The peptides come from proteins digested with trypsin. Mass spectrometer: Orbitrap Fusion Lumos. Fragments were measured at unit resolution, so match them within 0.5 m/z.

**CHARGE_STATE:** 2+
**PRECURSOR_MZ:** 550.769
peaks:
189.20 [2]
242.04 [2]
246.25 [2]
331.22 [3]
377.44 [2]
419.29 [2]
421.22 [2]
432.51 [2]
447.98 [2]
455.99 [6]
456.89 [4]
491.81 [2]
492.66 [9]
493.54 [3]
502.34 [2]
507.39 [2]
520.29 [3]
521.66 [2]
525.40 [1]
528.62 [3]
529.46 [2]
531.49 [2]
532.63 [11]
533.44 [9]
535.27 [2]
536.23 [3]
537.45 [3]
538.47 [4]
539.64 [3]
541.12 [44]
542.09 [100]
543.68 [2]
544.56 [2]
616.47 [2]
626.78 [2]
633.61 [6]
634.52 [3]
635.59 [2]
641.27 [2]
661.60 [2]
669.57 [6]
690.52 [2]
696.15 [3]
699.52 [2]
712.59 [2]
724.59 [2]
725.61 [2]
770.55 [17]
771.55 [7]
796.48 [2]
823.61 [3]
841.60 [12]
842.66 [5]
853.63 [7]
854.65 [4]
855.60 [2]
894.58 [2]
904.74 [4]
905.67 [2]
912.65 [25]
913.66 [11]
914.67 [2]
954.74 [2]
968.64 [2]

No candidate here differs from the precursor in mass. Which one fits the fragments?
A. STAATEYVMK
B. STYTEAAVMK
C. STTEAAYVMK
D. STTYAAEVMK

The answer is A. A count of matched b and y ions gives 14 for A, 9 for B, 9 for C and 8 for D.

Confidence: 99%
What each peak is: b2 at 189.20, b4 at 331.22, parent-H2O^2 at 542.09, y5 at 669.57, y6 at 770.55, y6 iso1 at 771.55, y7 at 841.60, y7 iso1 at 842.66, y8 at 912.65, y8 iso1 at 913.66